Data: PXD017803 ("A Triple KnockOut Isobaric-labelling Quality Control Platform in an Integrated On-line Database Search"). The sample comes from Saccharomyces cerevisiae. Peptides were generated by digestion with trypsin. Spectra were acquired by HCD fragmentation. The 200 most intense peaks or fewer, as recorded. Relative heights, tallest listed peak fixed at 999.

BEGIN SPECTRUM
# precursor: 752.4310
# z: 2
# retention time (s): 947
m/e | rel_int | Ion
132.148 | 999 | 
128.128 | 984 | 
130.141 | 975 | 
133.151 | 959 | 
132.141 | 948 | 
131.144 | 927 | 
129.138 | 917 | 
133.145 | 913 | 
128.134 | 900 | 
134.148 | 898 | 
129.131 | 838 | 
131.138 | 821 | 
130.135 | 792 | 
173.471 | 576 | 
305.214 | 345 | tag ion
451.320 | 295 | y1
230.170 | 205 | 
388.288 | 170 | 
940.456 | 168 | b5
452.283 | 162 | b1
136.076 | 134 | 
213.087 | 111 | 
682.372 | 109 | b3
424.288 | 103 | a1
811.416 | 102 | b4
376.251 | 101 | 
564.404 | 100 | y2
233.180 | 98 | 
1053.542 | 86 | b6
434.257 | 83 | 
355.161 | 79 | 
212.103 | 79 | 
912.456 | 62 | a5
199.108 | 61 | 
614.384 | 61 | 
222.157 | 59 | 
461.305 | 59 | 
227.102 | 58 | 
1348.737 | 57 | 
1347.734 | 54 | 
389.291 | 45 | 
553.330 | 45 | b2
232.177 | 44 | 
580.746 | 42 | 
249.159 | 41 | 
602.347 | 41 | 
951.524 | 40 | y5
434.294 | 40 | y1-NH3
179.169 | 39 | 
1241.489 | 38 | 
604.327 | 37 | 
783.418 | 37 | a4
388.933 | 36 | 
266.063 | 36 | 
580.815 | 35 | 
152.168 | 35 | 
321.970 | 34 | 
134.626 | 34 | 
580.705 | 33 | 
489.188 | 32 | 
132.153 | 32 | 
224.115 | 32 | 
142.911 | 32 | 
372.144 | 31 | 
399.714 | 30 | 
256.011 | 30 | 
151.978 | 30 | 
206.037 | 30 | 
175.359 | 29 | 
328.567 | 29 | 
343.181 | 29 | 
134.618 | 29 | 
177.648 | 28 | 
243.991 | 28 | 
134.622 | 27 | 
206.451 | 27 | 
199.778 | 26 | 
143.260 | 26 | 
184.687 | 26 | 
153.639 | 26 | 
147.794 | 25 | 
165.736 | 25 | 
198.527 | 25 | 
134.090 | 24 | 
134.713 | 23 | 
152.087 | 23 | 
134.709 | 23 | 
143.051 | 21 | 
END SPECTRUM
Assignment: [+304.2054]-FTEEELK[+304.2054] (confidence 45%); or [+304.2054]-FTEEEIK[+304.2054] (confidence 45%)
I/L variants: identical fragment masses.